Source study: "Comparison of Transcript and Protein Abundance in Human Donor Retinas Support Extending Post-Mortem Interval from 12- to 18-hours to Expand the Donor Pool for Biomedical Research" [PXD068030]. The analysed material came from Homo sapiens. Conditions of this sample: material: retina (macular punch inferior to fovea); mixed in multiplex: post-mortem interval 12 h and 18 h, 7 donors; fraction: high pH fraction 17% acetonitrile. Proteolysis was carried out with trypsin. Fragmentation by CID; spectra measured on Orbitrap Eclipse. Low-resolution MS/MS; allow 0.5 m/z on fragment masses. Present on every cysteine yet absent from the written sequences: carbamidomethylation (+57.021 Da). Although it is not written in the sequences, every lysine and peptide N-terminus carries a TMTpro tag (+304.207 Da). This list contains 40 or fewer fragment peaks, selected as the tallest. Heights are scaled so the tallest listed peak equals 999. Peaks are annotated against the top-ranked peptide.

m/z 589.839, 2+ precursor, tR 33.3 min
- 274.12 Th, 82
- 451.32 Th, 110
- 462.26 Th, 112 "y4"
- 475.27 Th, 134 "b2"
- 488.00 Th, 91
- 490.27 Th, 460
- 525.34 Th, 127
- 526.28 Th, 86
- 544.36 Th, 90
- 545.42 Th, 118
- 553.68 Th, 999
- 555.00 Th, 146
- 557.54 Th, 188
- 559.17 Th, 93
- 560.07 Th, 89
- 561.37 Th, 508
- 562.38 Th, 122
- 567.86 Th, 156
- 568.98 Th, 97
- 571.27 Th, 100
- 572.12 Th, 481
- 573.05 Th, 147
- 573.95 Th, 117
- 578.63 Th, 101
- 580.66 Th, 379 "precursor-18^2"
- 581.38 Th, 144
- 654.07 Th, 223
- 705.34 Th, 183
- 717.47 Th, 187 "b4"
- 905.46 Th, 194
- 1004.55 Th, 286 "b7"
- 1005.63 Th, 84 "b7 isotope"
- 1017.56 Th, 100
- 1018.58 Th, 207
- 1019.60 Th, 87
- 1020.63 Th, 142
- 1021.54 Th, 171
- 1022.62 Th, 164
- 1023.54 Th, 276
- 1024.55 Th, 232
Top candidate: AVIETADR
Assignment confidence: highly likely, 90%
Chemical formula: C44[13C]7H88N12[15N]2O17 | Calculated mass: 1177.6627 Da | Intensity explained: 15% | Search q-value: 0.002 | Source protein: Peptidyl-prolyl cis-trans isomerase D (PPID, Q08752) | Protein positions: 258-265 | Order not shown by the fragments: A1-V2, I3-E4, T5-D7